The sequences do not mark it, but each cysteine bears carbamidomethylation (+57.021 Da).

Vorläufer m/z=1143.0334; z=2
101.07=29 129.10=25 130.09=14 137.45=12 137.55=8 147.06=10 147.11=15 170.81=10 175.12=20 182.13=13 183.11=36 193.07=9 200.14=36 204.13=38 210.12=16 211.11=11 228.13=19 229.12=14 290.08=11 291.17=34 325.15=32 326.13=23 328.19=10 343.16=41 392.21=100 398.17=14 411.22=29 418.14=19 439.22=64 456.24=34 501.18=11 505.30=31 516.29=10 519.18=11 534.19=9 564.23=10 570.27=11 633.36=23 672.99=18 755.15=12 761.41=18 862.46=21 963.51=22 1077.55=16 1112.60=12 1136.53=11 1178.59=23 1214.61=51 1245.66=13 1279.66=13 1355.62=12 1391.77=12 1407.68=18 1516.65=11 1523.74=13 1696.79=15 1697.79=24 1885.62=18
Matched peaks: y1 +K (147.11), y2 +G (204.13), y3 +S (291.17), y4 +T (392.21), y5 +I (505.30), y6 +Q (633.36), y7 +Q (761.41), y8 +T (862.46), y9 +T (963.51), y10 +N (1077.55), y11 +T (1178.59), y12 +T (1279.66), b2 +QV (228.13), b3 +D (343.16), b4 +L (456.24), y1-H2O (129.10), y1-NH3 (130.09), b2-H2O (210.12), b2-NH3 (211.11), b3-H2O (325.15), b3-NH3 (326.13), b4-NH3 (439.22), a1 (101.07), a2 (200.14), int. DL (229.12), int. VDL (328.19)
Potential peptides:
1. QVDLM(+15.99)CDQTTNTTQQITSGK: 0.90
Theoretical neutral mass: 2284.0311 Da | Precursor mass error: +9.2 ppm | Matched intensity: 59% | Bond coverage: 15 of 19 | Protein match: Tripartite tricarboxylate transporter family receptor (L490_3794, A0ABR4RB56) | Protein's organism: Bordetella bronchiseptica | Neutral mass: 2284.052 Da

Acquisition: Derived from Bordetella bronchiseptica. Sample details: material: cells; medium: Stainer-Scholte medium. Protein digestion was performed with trypsin. What were the spectra measured on? Q Exactive.